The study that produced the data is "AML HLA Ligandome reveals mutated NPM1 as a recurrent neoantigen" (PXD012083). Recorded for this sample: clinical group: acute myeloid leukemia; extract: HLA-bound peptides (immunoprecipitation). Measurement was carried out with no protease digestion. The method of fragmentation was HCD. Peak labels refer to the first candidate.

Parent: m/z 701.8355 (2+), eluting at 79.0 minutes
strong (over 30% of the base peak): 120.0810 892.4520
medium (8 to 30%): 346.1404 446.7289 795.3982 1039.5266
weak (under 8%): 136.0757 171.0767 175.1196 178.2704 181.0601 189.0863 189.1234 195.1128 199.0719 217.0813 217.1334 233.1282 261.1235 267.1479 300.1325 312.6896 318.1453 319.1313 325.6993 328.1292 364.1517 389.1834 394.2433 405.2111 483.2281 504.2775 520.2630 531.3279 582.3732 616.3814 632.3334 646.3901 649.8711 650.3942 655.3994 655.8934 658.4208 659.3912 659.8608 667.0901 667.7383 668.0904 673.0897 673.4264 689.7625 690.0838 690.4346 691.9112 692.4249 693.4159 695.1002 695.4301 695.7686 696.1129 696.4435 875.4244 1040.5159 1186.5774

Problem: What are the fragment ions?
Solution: 175.12 (y1); 405.21 (y3); 504.28 (y4); 632.33 (y5); 795.40 (y6); 892.45 (y7); 446.73 (y7++); 1039.53 (y8); 520.26 (y8++); 1186.58 (y9); 217.08 (b2); 364.15 (b3); 875.42 (y7-NH3); 199.07 (b2-H2O); 346.14 (b3-H2O); 189.09 (a2); 233.13 (PY-CO internal); 261.12 (PY internal); 389.18 (PYQ internal); 120.08 (Imm-F); 136.08 (Imm-Y)

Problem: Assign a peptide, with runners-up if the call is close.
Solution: ESFFPYQVTER (confidence 0.99)

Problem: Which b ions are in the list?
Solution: b2 and b3.

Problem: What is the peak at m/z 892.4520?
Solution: m/z 892.4520 = y7; the last 7 residues (PYQVTER), charge 1+.

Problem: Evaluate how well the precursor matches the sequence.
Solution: The computed m/z is 701.8355; the error is therefore 0.0 ppm.